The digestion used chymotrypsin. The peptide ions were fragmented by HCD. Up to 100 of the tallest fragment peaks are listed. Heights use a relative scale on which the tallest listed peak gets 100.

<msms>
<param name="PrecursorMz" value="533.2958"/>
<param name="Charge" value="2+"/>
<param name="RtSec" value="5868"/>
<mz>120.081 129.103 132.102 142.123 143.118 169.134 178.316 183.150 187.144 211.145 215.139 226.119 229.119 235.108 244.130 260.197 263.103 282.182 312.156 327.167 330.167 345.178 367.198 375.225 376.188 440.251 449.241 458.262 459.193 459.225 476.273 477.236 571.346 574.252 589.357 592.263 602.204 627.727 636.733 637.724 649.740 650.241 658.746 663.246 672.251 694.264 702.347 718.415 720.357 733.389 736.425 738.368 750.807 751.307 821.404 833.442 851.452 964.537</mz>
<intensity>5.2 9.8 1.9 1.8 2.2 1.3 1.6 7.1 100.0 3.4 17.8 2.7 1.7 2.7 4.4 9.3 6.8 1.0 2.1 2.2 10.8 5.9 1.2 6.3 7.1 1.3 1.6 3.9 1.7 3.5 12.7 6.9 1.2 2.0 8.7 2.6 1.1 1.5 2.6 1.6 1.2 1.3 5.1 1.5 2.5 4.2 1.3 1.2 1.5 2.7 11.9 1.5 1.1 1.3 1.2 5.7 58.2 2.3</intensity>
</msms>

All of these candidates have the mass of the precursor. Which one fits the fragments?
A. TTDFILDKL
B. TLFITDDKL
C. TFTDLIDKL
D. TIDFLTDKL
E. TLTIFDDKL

D
The b and y ion matches total 4 for A, 6 for B, 4 for C, 11 for D and 6 for E.

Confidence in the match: 0.99
Ions assigned:
- y1, 132.102
- y2, 260.197
- y3, 375.225
- y4, 476.273
- y5, 589.357
- y6, 736.425
- y7, 851.452
- y8, 964.537
- b2, 215.139
- b3, 330.167
- b4, 477.236
- y4-H2O, 458.262
- y5-H2O, 571.346
- y6-H2O, 718.415
- y7-H2O, 833.442
- b3-H2O, 312.156
- b4-H2O, 459.225
- a2, 187.144
- a4, 449.241
- int. ID, 229.119
- int. DF-CO, 235.108
- int. DK, 244.130
- int. DF, 263.103
- int. TDK-H2O, 327.167
- int. TDK, 345.178
- int. IDF, 376.188
- imm(F), 120.081